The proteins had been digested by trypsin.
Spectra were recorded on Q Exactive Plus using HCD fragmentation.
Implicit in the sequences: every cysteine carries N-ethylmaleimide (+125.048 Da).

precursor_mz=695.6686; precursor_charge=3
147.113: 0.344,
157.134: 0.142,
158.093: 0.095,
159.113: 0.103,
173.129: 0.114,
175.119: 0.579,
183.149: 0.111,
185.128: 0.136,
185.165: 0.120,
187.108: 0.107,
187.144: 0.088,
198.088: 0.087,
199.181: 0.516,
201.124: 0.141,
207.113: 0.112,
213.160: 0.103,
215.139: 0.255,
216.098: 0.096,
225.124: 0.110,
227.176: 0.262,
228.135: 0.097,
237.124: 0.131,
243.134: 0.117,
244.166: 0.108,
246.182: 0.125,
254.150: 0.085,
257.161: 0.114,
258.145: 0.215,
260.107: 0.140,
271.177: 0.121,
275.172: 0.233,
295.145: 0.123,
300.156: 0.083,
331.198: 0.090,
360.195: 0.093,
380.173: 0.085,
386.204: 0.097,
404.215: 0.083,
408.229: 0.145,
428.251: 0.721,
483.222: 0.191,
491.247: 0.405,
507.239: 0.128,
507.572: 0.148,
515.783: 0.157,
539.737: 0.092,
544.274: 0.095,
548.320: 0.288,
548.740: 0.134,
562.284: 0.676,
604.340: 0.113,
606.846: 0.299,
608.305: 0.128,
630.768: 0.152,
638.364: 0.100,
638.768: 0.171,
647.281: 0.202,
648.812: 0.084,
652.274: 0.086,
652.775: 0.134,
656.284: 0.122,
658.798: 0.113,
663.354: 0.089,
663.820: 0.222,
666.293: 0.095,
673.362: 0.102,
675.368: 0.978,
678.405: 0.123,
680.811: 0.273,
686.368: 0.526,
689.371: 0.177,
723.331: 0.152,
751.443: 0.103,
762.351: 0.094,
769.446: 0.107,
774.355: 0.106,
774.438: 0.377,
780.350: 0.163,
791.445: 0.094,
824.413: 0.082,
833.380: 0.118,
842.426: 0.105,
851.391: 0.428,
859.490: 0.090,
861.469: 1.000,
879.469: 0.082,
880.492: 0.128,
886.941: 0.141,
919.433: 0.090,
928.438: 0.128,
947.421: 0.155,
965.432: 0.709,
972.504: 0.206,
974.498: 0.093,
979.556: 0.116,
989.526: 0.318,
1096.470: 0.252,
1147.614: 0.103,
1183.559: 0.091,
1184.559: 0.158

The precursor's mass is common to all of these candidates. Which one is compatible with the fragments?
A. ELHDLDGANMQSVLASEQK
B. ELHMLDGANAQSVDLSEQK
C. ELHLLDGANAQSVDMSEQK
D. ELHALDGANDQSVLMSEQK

Best fit: A

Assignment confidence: 99%
Fragment matches:
147.113  y1
275.172  y2
404.215  y3
491.247  y4
562.284  y5
675.368  y6
774.438  y7
861.469  y8
989.526  y9
243.134  b2
608.305  b5
723.331  b6
780.350  b7
851.391  b8
965.432  b9
483.222  b9 2+
1096.470  b10
548.740  b10 2+
656.284  b12 2+
257.161  y2-H2O
258.145  y2-NH3
386.204  y3-H2O
237.124  y4-H2O 2+
544.274  y5-H2O
972.504  y9-NH3
225.124  b2-H2O
833.380  b8-H2O
947.421  b9-H2O
539.737  b10-H2O 2+
647.281  b12-H2O 2+
215.139  a2
157.134  int(LA-CO)
159.113  int(SV-CO)
185.128  int(LA)
185.165  int(VL-CO)
187.108  int(SV)
198.088  int(QS-H2O)
213.160  int(VL)
216.098  int(QS)
260.107  int(MQ)
428.251  int(QSVL)